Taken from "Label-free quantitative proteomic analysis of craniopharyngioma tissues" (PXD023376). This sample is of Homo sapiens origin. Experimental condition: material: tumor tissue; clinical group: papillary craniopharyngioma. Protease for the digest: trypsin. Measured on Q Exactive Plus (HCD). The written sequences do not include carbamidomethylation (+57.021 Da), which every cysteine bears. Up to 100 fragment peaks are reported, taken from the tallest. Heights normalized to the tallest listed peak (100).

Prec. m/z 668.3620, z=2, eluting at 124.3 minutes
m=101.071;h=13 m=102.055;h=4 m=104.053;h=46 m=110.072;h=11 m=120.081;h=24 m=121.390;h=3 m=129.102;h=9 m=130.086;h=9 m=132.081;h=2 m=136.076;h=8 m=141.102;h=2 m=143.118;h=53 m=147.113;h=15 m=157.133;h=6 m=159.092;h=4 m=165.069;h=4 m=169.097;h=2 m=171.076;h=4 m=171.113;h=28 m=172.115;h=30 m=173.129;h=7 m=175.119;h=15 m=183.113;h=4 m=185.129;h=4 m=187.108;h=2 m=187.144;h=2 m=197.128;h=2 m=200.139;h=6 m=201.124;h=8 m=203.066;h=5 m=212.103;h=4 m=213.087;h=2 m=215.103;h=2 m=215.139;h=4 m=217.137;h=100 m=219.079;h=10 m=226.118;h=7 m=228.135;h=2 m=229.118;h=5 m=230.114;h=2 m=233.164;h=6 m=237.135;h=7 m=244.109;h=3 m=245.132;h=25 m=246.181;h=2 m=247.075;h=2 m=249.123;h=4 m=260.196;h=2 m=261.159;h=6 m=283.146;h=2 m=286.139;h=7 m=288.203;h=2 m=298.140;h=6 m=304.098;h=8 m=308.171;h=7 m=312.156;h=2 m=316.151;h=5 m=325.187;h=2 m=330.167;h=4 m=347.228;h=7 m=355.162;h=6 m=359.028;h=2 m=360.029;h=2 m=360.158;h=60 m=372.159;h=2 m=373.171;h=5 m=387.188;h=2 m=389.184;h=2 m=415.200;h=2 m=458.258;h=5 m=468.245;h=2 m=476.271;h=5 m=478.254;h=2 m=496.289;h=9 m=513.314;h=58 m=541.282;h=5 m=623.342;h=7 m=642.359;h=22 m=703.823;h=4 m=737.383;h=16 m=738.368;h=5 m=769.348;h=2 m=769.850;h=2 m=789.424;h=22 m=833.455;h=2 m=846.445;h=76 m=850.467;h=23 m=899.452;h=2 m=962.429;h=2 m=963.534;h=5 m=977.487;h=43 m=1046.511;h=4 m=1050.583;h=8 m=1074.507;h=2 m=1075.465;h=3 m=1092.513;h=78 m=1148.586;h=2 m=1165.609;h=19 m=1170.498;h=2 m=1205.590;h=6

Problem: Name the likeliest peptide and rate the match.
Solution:
  AVDSLLNFETVK, probability 0.99

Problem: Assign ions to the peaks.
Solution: 102.055 -> imm. E, 120.081 -> imm. F, 129.102 -> y1-H2O, 130.086 -> y1-NH3, 143.118 -> a2, 147.113 -> y1, 171.113 -> b2, 246.181 -> y2, 286.139 -> b3, 298.140 -> internal-DSL-H2O, 312.156 -> internal-ETV-H2O, 316.151 -> internal-DSL, 330.167 -> internal-ETV, 347.228 -> y3, 355.162 -> b4-H2O, 373.171 -> b4, 458.258 -> y4-H2O, 468.245 -> b5-H2O, 476.271 -> y4, 623.342 -> y5, 737.383 -> y6, 850.467 -> y7, 1050.583 -> y9, 1148.586 -> y10-NH3, 1165.609 -> y10

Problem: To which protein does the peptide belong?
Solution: ATP-binding cassette sub-family B member 6 (ABCB6, Q9NP58), residues 453 to 464.

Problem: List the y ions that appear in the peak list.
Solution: y1, y2, y3, y4, y5, y6, y7, y9 and y10.